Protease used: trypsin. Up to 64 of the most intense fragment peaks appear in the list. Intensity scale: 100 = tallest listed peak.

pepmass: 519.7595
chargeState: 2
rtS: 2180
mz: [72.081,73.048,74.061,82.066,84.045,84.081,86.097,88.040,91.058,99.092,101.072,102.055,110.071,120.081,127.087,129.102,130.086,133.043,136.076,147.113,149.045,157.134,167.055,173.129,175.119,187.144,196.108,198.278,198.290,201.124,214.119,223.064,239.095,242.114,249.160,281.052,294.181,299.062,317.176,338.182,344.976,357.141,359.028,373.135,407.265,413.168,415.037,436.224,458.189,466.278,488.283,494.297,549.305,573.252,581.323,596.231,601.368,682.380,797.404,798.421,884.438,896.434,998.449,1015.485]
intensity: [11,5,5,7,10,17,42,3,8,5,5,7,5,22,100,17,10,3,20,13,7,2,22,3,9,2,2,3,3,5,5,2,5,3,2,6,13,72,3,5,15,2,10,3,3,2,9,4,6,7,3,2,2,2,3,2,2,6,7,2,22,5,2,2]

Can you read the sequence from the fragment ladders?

From precursor m/z 519.7595 and charge 2+, the neutral mass comes to 1037.504 Da.

y-ion series, C-terminus onward, starting at 19.018 (water plus a proton):
y1 147.113: +128.095 = K
y2 294.181: +147.068 = F
y3 407.265: +113.084 = L/I
y4 494.297: +87.032 = S
y6 682.380: +188.083 = tentatively S + T, order unknown
y7 797.404: +115.024 = D
y8 884.438: +87.034 = S
Delta (MH+ - last y): 154.07 = P with the terminal +57.02

Stepping through the b ions from the N-terminus, beginning from a proton (1.007):
b(n) 242.114: +241.107 = a stretch that the mass alone does not identify
b(n) 357.141: +115.027 = D
b(n) 458.189: +101.048 = T

Across the two ladders, b 458.189 to the complement of y 494.297: 87.03 = S

Peptide matched to the spectrum: [Carbamidomethyl]-PSDTSSLFK, computed mass 1037.503 Da. Telling L from I takes more than these masses.

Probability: 90%
Peak identities: 74.061 imm. T; 84.081 imm. K-NH3; 86.097 imm. L/I; 88.040 imm. D; 120.081 imm. F; 127.087 a1; 129.102 y1-H2O; 130.086 y1-NH3; 147.113 y1; 173.129 int SL-CO; 201.124 int SL; 214.119 a2; 242.114 b2; 294.181 y2; 357.141 b3; 407.265 y3; 458.189 b4; 494.297 y4; 682.380 y6; 797.404 y7; 884.438 y8